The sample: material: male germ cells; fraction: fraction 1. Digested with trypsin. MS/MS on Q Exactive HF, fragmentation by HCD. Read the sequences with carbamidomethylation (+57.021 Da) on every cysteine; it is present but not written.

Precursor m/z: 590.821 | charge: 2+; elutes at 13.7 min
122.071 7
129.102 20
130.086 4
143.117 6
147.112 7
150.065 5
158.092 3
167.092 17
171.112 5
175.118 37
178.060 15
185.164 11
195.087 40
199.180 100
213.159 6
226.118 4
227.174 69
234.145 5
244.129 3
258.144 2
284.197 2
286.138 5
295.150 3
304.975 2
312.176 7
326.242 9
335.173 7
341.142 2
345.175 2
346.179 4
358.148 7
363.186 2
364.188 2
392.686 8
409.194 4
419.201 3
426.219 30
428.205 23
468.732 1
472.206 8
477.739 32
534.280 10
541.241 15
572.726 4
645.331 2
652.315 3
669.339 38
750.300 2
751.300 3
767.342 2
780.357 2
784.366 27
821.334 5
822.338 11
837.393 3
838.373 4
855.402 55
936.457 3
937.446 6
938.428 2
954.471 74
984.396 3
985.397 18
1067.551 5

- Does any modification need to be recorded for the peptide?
  Nope.

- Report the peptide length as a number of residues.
  Residue count: 10.

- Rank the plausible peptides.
  IIVADKDNHR
Match confidence: 99%

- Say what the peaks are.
    199.180 a2
  954.471 y8
  227.174 b2
  855.402 y7
  669.339 y5
  175.118 y1
  477.739 y8++
  426.219 y3
  784.366 y6
  428.205 y7++
  541.241 y4
  185.164 internal-IV-CO
  534.280 y9++
  326.242 b3
  392.686 y6++
  335.173 y5++
  312.176 y2
  213.159 internal-IV
  937.446 y8-NH3
  143.117 internal-VA-CO
  1067.551 y9
  171.112 internal-VA
  286.138 internal-VAD
  838.373 y7-NH3
  409.194 y3-NH3
  936.457 y8-H2O
  158.092 y1-NH3
  244.129 internal-DK
  295.150 y2-NH3
  419.201 y7-H2O++
  837.393 y7-H2O
  652.315 y5-NH3
  767.342 y6-NH3
  284.197 internal-IVA
  468.732 y8-H2O++

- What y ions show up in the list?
  y1, y2, y3, y4, y5, y6, y7, y8 and y9.

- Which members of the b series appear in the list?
  b2 and b3.